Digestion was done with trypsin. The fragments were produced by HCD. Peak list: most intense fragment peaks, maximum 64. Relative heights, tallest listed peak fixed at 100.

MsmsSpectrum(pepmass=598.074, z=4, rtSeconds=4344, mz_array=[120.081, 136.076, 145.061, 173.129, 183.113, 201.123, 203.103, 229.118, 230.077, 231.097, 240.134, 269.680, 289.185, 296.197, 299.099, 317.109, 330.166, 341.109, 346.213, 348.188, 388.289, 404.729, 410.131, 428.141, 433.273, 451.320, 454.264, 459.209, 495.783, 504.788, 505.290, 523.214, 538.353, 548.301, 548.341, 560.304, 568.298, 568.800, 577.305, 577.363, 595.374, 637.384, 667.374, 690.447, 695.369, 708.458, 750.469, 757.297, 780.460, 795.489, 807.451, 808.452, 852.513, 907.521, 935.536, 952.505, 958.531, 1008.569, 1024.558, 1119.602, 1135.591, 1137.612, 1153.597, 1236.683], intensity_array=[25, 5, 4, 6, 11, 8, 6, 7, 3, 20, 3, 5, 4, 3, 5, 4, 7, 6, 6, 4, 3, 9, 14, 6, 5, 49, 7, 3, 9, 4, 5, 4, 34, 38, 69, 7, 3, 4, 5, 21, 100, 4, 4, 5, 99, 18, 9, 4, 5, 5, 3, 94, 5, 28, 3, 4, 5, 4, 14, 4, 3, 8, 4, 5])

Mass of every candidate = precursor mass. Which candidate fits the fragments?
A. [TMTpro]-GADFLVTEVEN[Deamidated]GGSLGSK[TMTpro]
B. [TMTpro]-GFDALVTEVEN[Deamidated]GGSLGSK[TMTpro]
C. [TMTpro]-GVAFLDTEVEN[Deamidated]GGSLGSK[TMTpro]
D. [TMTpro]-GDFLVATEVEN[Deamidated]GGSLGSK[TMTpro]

Option A.

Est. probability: 98%
Fragment matches: 120.081 immonium F | 145.061 internal-GS | 173.129 internal-VT-CO | 183.113 internal-VT-H2O | 201.123 internal-VT | 203.103 internal-TE-CO | 229.118 internal-EV | 230.077 internal-N[Deamidated]GG | 231.097 internal-TE | 269.680 y2++ | 289.185 y3-H2O++ | 317.109 internal-N[Deamidated]GGS | 330.166 internal-VTE | 433.273 b2 | 451.320 y1 | 459.209 internal-TEVE | 538.353 y2 | 548.301 b3 | 568.298 y9-H2O++ | 568.800 y9-H2O++ iso1 | 577.305 y9++ | 577.363 y3-H2O | 595.374 y3 | 667.374 a4 | 690.447 y4-H2O | 695.369 b4 | 708.458 y4 | 780.460 a5 | 795.489 y5 | 808.452 b5 | 852.513 y6 | 907.521 b6 | 1008.569 b7 | 1024.558 y8 | 1119.602 b8-H2O | 1135.591 y9-H2O | 1137.612 b8 | 1153.597 y9 | 1236.683 b9